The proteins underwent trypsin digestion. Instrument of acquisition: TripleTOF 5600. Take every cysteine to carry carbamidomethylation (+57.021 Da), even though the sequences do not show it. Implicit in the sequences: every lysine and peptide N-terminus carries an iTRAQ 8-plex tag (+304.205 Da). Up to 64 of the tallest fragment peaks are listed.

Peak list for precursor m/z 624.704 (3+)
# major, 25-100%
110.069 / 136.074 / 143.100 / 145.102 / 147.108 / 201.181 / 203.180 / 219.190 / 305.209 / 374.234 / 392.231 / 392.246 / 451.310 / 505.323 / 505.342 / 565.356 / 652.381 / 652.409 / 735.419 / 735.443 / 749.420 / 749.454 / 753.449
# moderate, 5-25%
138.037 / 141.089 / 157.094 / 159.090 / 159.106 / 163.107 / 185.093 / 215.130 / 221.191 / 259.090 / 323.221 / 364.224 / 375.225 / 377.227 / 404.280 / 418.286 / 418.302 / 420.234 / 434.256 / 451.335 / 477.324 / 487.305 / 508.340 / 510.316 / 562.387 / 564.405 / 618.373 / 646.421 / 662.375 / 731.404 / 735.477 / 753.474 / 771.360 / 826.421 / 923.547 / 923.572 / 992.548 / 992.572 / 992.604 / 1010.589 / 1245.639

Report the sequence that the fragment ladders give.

The precursor m/z of 624.704 at charge 3+ translates to a neutral mass of 1871.090 Da.

y series, read from the C-terminus, starting from water plus a proton (19.018):
y1 451.310: +432.292 = K(+304.21)
y2 565.356: +114.046 = N
y3 652.381: +87.025 = S
The last y ion falls 1219.72 short of MH+, which corresponds to a gap, not read here

The b series is read from the N-terminus and starts from a proton (1.007):
b1 392.246: +391.239 = S with the terminal +304.21
b2 505.323: +113.077 = L/I
b3 652.409: +147.086 = F
b4 753.449: +101.040 = T
b6 923.547: +170.098 = possibly A + V, or G + L/I (order not shown)
b7 1010.589: +87.042 = S

Joining the ladders at b 1010.589 and y 652.381: 210.13 = possibly L/I + P (order not shown)

That gives SLFT<gap 170.098>S<gap 210.13>SNK; these steps do not settle the rest. Mass does not tell L from I, so L stands for either.

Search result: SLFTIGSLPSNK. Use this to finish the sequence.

Gap 170.098 -> IG (170.106)
Gap 210.13 -> LP (210.137)
Its calculated mass is 1871.098 Da, and the precursor gives 1871.090.

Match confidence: 99%
Peaks accounted for: 305.21 [whole tag], 375.23 [y4²⁺], 392.25 [b1], 451.31 [y1], 505.32 [b2], 565.36 [y2], 652.38 [y3], 652.41 [b3], 735.44 [b4-H2O], 749.45 [y4], 753.45 [b4], 923.55 [b6], 992.57 [b7-H2O], 1010.59 [b7]